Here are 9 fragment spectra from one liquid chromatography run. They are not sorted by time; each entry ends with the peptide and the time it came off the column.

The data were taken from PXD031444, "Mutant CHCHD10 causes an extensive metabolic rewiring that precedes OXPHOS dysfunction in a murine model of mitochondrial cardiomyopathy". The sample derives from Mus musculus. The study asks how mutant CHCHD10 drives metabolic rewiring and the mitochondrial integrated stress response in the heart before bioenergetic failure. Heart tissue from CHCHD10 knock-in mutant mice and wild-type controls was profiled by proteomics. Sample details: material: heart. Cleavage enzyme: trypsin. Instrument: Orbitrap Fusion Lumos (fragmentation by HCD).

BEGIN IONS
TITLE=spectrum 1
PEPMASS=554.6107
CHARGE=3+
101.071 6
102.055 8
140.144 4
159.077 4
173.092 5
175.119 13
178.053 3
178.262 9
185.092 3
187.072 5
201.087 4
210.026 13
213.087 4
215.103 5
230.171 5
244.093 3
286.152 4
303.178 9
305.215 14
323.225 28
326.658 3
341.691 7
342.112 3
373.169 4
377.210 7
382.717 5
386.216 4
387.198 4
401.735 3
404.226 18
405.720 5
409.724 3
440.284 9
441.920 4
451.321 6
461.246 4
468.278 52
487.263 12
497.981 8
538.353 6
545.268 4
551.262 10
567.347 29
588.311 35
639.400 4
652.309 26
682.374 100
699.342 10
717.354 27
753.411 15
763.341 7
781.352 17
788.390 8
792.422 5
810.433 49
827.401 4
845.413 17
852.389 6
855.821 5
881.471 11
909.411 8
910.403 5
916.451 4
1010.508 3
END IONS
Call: [TMTpro]-YVDAGAETM[Oxidation]TQR, probability 99%
Ion assignments: 101.071 Q immonium; 102.055 E immonium; 159.077 int. DA-CO; 173.092 int. AE-CO; 175.119 y1; 187.072 int. DA; 201.087 int. AE; 215.103 int. VD; 244.093 int. DAG; 286.152 y2-NH3; 303.178 y2; 305.215 tag ion; 326.658 y5(2+); 386.216 y3-H2O; 387.198 y3-NH3; 404.226 y3; 440.284 a1; 468.278 b1; 487.263 y4-CH4SO; 551.262 y4; 567.347 b2; 588.311 y5-CH4SO; 652.309 y5; 682.374 b3; 717.354 y6-CH4SO; 753.411 b4; 763.341 y6-H2O; 781.352 y6; 788.390 y7-CH4SO; 792.422 b5-H2O; 810.433 b5; 845.413 y8-CH4SO; 852.389 y7; 881.471 b6; 909.411 y8; 916.451 y9-CH4SO; 1010.508 b7
Elution time: 22.6 minutes

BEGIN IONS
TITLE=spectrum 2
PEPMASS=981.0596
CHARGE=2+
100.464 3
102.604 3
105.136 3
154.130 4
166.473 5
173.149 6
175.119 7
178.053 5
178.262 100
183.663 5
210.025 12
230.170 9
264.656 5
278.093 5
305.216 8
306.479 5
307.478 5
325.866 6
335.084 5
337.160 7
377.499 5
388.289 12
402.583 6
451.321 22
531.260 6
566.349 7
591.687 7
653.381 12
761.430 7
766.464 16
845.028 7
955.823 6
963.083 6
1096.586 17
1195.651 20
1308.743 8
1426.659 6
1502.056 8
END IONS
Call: YEEEIK[TMTpro]VLSDK[TMTpro], probability 99%
Ion assignments: 305.216 tag ion; 451.321 y1; 566.349 y2; 653.381 y3; 766.464 y4; 1096.586 b6; 1195.651 b7; 1308.743 b8
Elution time: 50.9 minutes

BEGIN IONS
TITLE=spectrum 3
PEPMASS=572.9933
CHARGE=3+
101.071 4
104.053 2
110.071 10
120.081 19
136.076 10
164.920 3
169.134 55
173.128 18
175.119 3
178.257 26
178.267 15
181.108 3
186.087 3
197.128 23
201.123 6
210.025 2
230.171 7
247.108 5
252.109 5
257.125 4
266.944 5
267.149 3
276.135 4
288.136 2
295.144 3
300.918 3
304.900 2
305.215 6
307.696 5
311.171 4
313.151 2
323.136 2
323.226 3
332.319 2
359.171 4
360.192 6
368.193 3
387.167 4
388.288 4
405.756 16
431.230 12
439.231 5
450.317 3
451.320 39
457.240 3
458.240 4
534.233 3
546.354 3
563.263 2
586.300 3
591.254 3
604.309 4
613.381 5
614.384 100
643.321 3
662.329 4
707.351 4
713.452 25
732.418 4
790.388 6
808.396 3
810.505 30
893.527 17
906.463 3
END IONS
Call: TVQGAFFGVPVYK[TMTpro], probability 99%
Ion assignments: 101.071 Q immonium; 120.081 F immonium; 136.076 Y immonium; 169.134 int. VP-CO; 173.128 a2; 186.087 int. QG; 197.128 int. VP; 201.123 b2; 257.125 int. QGA; 267.149 int. FF-CO; 276.135 int. GAF; 295.144 int. FF; 305.215 tag ion; 307.696 y2(2+); 311.171 b3-H2O; 360.192 int. PVY; 368.193 b4-H2O; 405.756 y4(2+); 439.231 b5-H2O; 451.320 y1; 457.240 b5; 586.300 b6-H2O; 604.309 b6; 614.384 y2; 713.452 y3; 790.388 b8-H2O; 808.396 b8; 810.505 y4
Elution time: 78.0 minutes

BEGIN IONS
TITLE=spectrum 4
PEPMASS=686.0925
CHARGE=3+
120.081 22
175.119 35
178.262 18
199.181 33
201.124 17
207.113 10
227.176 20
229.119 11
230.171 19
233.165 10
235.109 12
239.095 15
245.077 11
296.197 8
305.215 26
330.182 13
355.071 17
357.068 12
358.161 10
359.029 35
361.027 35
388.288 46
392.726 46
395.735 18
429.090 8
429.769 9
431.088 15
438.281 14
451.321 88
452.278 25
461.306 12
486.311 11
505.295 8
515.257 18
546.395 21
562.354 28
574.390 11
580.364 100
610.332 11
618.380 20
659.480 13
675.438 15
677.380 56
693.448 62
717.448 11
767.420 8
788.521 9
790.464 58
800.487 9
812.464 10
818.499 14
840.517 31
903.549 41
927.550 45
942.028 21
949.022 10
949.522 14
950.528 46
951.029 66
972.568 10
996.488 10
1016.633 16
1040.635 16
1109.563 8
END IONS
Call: ILK[TMTpro]EDILSFLEK[TMTpro], probability 99%
Ion assignments: 120.081 F immonium; 199.181 a2; 227.176 b2; 305.215 tag ion; 358.161 int. EDI; 451.321 y1; 452.278 b5(2+); 562.354 y2-H2O; 580.364 y2; 659.480 b3; 675.438 y3-H2O; 677.380 int. K[TMTpro]ED; 693.448 y3; 788.521 b4; 790.464 int. LK[TMTpro]ED; 840.517 y4; 903.549 b5; 927.550 y5; 1016.633 b6; 1040.635 y6
Elution time: 98.2 minutes

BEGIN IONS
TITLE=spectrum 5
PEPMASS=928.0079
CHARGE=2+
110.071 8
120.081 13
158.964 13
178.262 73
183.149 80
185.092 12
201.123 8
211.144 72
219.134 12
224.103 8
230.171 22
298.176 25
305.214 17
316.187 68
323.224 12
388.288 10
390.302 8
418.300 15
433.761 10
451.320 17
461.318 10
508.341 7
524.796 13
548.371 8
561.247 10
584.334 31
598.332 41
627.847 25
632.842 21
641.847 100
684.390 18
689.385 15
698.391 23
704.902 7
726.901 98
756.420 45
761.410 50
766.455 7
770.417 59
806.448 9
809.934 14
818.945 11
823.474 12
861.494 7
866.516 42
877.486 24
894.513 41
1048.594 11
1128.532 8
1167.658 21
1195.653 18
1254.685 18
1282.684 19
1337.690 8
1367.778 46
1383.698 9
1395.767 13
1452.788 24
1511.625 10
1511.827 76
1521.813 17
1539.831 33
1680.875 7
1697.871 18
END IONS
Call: [TMTpro]-RTFGGAPGFSLGSPLS, probability 99%
Ion assignments: 120.081 F immonium; 183.149 int. PL-CO; 185.092 int. SP; 201.123 y2-H2O; 211.144 int. PL; 219.134 y2; 298.176 y3-H2O; 305.214 tag ion; 316.187 y3; 461.318 b1; 524.796 b8(2+); 598.332 b9(2+); 632.842 b10-H2O(2+); 641.847 b10(2+); 689.385 b11-H2O(2+); 698.391 b11(2+); 726.901 b12(2+); 761.410 b13-H2O(2+); 766.455 b4; 770.417 b13(2+); 806.448 b5-NH3; 809.934 b14-H2O(2+); 818.945 b14(2+); 823.474 b5; 866.516 a6; 877.486 b6-NH3; 894.513 b6; 1048.594 b8; 1167.658 a9; 1195.653 b9; 1254.685 a10; 1282.684 b10; 1367.778 a11; 1395.767 b11; 1452.788 b12; 1511.827 a13; 1521.813 b13-H2O; 1539.831 b13
Elution time: 73.8 minutes

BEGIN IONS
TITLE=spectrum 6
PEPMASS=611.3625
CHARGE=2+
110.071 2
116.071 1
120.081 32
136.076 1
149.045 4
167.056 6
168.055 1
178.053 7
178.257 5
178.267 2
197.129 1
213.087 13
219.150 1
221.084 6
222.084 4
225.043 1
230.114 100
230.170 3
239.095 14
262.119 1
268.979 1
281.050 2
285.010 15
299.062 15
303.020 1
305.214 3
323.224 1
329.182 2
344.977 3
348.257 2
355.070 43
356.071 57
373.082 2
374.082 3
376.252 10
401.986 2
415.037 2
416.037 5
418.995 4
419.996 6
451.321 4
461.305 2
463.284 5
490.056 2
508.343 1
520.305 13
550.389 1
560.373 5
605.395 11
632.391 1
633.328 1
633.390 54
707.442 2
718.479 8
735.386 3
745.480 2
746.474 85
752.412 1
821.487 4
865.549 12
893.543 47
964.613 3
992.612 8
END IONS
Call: [TMTpro]-ASGLLFVPN, probability 99%
Ion assignments: 120.081 F immonium; 197.129 int. VP; 213.087 y2-NH3; 230.114 y2; 305.214 tag ion; 329.182 y3; 348.257 a1; 376.252 b1; 463.284 b2; 520.305 b3; 605.395 a4; 633.390 b4; 718.479 a5; 746.474 b5; 865.549 a6; 893.543 b6; 964.613 a7; 992.612 b7
Elution time: 83.0 minutes

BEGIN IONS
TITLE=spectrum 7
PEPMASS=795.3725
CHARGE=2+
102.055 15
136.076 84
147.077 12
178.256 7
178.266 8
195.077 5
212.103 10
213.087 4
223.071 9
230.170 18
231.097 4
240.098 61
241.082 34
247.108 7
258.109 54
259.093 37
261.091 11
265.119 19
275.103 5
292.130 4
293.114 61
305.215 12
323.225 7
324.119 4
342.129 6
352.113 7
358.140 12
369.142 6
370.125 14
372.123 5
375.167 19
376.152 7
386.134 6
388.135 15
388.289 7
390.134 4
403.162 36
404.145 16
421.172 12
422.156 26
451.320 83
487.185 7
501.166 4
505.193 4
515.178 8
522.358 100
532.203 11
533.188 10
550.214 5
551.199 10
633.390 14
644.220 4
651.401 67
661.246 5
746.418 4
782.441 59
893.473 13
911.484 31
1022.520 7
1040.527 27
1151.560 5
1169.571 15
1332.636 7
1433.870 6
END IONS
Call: EQYEEEMEAK[TMTpro], probability 99%
Ion assignments: 102.055 a1; 136.076 Y immonium; 231.097 int. EE-CO; 240.098 b2-H2O; 241.082 b2-NH3; 258.109 b2; 259.093 int. EE; 261.091 int. EM; 265.119 int. YE-CO; 275.103 int. YE-H2O; 292.130 int. QY; 293.114 int. YE; 305.215 tag ion; 370.125 int. EEE-H2O; 372.123 int. EEM-H2O; 388.135 int. EEE; 390.134 int. EEM; 403.162 b3-H2O; 404.145 b3-NH3; 421.172 b3; 422.156 int. YEE; 451.320 y1; 522.358 y2; 532.203 b4-H2O; 533.188 b4-NH3; 550.214 b4; 551.199 int. YEEE; 633.390 y3-H2O; 651.401 y3; 661.246 b5-H2O; 782.441 y4; 893.473 y5-H2O; 911.484 y5; 1022.520 y6-H2O; 1040.527 y6; 1151.560 y7-H2O; 1169.571 y7; 1332.636 y8
Elution time: 27.3 minutes

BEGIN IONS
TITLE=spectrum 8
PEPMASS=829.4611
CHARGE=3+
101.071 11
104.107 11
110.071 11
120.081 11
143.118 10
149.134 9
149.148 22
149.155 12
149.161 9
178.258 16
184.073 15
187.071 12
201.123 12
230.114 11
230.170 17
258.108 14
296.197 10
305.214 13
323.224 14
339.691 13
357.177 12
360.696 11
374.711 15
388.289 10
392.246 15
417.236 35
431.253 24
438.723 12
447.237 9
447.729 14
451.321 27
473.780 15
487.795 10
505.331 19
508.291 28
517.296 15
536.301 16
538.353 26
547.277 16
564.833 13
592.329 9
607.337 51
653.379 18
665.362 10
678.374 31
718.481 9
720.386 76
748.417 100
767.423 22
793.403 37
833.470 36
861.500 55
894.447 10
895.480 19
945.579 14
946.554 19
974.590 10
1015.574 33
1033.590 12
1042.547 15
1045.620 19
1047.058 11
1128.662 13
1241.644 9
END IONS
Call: [TMTpro]-ASEQILSLVAQFQNN[Deamidated]SK[TMTpro], probability 95%
Ion assignments: 101.071 Q immonium; 120.081 F immonium; 305.214 tag ion; 451.321 y1; 538.353 y2; 592.329 b3; 653.379 y3; 720.386 b4; 767.423 y4; 833.470 b5; 895.480 y5; 946.554 b6; 1015.574 b7-H2O; 1033.590 b7; 1042.547 y6; 1047.058 y16-H2O(2+); 1128.662 b8-H2O; 1241.644 y8
Elution time: 109.1 minutes

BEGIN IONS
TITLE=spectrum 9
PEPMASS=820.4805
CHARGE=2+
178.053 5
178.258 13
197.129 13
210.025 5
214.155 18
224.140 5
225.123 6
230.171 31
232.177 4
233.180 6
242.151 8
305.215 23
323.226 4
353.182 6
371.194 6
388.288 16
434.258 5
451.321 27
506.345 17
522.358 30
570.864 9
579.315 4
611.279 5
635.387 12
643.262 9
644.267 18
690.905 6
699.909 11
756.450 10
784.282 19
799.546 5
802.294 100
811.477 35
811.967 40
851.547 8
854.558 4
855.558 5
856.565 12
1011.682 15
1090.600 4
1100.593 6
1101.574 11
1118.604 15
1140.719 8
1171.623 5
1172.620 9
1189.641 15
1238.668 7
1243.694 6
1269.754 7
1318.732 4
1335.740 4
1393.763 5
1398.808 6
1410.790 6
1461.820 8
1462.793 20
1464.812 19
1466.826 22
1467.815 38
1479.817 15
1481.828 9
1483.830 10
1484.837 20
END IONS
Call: QLEEEGK[TMTpro]AK[TMTpro], probability 99%
Ion assignments: 214.155 a2; 224.140 b2-H2O; 225.123 b2-NH3; 242.151 b2; 305.215 tag ion; 353.182 b3-H2O; 371.194 b3; 451.321 y1; 506.345 y4(2+); 522.358 y2; 570.864 y5(2+); 635.387 y6(2+); 690.905 y7-H2O(2+); 699.909 y7(2+); 756.450 y8(2+); 811.477 parent-H2O(2+); 811.967 parent-NH3(2+); 1011.682 y4; 1100.593 b7-H2O; 1101.574 b7-NH3; 1118.604 b7; 1140.719 y5; 1171.623 b8-H2O; 1172.620 b8-NH3; 1189.641 b8; 1398.808 y7
Elution time: 17.8 minutes